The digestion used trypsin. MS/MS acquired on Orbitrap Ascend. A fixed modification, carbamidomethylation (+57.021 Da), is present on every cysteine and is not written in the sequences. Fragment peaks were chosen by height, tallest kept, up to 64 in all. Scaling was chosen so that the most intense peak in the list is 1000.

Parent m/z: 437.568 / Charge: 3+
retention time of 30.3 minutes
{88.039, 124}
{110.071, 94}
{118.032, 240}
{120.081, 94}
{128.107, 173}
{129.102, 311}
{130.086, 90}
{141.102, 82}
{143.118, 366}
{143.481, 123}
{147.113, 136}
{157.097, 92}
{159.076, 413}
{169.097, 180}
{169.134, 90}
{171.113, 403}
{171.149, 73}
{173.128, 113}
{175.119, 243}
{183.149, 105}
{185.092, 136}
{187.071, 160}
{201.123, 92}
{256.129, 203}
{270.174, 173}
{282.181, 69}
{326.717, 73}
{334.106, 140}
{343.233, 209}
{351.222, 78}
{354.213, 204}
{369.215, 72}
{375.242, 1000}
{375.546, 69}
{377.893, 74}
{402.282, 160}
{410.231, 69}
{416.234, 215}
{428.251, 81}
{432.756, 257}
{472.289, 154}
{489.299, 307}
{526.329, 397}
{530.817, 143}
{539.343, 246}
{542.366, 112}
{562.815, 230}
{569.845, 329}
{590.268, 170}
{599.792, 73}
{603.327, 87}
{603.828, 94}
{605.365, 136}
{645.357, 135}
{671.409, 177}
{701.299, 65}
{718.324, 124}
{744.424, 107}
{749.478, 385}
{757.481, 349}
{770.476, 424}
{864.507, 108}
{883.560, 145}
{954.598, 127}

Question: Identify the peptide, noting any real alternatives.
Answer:
* DAM[+15.9949]IDPLHVKR (confidence 0.99)

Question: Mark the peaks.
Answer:
m/z 88.039: a1
m/z 110.071: imm(H)
m/z 159.076: a2
m/z 175.119: y1
m/z 187.071: b2
m/z 270.174: y4++
m/z 326.717: y5++
m/z 334.106: b3
m/z 375.242: y6++
m/z 375.546: y9+++
m/z 402.282: y3
m/z 416.234: precursor-CH4SO+++
m/z 432.756: y7++
m/z 489.299: y8++
m/z 530.817: y9-CH4SO++
m/z 539.343: y4
m/z 562.815: y9++
m/z 749.478: y6
m/z 864.507: y7